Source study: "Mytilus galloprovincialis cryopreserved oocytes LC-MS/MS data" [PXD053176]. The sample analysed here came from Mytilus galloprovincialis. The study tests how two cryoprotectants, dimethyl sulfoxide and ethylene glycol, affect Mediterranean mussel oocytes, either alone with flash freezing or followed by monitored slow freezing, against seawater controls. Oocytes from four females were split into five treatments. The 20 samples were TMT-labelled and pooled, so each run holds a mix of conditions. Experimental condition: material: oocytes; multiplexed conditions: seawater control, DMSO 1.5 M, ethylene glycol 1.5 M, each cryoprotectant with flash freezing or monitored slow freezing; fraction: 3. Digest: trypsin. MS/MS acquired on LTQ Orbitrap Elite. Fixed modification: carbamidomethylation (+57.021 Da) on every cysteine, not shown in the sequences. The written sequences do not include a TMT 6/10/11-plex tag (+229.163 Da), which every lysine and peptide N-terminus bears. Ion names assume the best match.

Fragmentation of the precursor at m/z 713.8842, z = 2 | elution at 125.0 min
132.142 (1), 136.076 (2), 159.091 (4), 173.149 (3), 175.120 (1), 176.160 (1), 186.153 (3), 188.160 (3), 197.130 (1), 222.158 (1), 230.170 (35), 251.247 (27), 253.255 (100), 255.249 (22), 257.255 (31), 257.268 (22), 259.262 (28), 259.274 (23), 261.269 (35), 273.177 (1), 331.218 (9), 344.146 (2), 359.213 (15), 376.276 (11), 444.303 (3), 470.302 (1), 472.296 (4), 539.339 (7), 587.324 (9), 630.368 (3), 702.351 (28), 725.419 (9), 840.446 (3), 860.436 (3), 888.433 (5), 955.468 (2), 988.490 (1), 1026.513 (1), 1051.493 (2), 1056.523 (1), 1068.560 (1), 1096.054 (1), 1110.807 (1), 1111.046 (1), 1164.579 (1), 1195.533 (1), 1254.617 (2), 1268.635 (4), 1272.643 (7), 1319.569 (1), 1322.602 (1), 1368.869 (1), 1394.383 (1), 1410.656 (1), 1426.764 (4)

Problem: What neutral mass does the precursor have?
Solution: Taking the proton mass 1.00728 off the m/z and then multiplying by 2 gives 1425.754 Da.

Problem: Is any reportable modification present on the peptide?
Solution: No reportable modification.

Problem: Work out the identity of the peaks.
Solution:
- intact tag, 230.170
- b4, 702.351
- b1, 359.213
- y1, 376.276
- y3, 725.419
- a1, 331.218
- b3, 587.324
- y2, 539.339
- b5, 888.433
- precursor, 1426.764
- immonium W, 159.091
- b2, 472.296
- y4, 840.446
- a2, 444.303
- a5, 860.436
- y5, 955.468
- LDD internal, 344.146
- b6, 1051.493
- immonium Y, 136.076
- y6, 1068.560

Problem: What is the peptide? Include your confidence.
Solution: ELDDWYK [confident]

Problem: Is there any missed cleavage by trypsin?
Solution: Missed cleavages: none.

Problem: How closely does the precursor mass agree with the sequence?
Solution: The mass error is -0.5 ppm, as the calculated m/z is 713.8846.

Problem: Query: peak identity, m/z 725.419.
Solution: m/z 725.419 is assigned as y3, that is, the last 3 residues (WYK), charge 1+.

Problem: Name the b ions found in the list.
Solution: b1, b2, b3, b4, b5 and b6.